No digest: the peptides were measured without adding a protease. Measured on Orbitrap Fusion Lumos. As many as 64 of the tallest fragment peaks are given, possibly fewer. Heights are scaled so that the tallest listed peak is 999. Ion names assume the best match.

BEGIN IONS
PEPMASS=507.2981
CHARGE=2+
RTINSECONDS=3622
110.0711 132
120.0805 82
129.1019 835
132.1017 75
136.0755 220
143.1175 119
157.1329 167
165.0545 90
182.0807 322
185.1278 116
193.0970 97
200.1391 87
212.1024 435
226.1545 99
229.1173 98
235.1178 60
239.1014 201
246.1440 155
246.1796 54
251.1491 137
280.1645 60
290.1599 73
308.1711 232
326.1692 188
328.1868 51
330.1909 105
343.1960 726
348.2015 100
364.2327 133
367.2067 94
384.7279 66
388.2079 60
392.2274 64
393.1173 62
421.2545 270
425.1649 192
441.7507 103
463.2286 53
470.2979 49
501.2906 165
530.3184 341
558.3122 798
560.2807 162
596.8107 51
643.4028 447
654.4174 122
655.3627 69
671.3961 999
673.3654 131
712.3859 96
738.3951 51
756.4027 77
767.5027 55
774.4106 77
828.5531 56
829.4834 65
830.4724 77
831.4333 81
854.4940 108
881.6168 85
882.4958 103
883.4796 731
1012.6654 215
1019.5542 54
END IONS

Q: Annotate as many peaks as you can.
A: 132.1017 y1; 246.1440 y2; 343.1960 y3; 308.1711 b3; 421.2545 b4; 558.3122 b5; 671.3961 b6; 384.7279 b7++; 882.4958 b8; 441.7507 b8++; 229.1173 y2-NH3; 326.1692 y3-NH3; 290.1599 b3-H2O; 143.1175 a2; 530.3184 a5; 643.4028 a6; 854.4940 a8; 348.2015 int. HIP; 364.2327 int. LHL; 388.2079 int. HLH; 501.2906 int. LHLH; 110.0711 imm H

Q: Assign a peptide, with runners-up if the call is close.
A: GLHLHIPNI - 99%

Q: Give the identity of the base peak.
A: At m/z 671.3961 the ion is b6, which denotes the first 6 residues (GLHLHI), charge 1+.

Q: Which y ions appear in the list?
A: y1, y2 and y3.

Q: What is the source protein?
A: Solute carrier family 15 member 3 (SLC15A3, Q8IY34, Homo sapiens), residues 341 to 349.

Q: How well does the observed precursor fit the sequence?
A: Referenced to the computed m/z of 507.2982, the error is -0.2 ppm.